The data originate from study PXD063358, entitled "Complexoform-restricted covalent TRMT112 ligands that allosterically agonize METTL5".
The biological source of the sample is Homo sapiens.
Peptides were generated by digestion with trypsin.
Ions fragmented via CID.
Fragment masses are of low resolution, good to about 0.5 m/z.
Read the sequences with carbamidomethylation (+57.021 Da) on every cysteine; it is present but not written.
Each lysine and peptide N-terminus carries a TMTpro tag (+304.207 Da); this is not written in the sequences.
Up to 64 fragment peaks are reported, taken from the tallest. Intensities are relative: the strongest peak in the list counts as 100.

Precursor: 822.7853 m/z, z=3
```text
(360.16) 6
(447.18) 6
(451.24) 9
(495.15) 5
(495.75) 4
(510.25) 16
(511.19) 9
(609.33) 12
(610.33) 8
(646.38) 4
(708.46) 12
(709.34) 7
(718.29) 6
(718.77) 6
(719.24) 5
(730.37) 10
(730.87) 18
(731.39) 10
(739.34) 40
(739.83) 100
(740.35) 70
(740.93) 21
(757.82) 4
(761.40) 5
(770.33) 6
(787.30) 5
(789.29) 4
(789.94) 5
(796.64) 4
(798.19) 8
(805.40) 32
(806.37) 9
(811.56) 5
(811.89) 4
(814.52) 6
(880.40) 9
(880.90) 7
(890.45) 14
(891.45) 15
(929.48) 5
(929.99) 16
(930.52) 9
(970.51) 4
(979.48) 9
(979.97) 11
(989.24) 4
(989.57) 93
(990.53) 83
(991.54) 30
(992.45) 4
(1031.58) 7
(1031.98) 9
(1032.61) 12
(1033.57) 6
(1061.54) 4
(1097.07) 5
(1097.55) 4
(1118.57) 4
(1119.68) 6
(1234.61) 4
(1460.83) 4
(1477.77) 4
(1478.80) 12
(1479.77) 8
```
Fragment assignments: y4 = 510.25; y5 = 609.33; b3 = 646.38; y6 = 708.46; b10++ = 718.29; y13-H2O++ = 730.37; y13++ = 739.83; b4 = 761.40; b12-H2O++ = 814.52; b13++ = 880.40; b5 = 890.45; b14++ = 929.99; b15++ = 979.48; b6 = 989.57; y9 = 1031.58; y10 = 1118.57; y13-NH3 = 1460.83; y13 = 1477.77
Putative IDs: {"LLDDEVPFDSPLLVVYATR": "99%"}
Precursor mass error: -1.5 ppm | Explained intensity: 38% | Bonds covered: 9 of 18 | Residues the ladder does not order: L1-D3, P7-D9, P11-L13, Y16-R19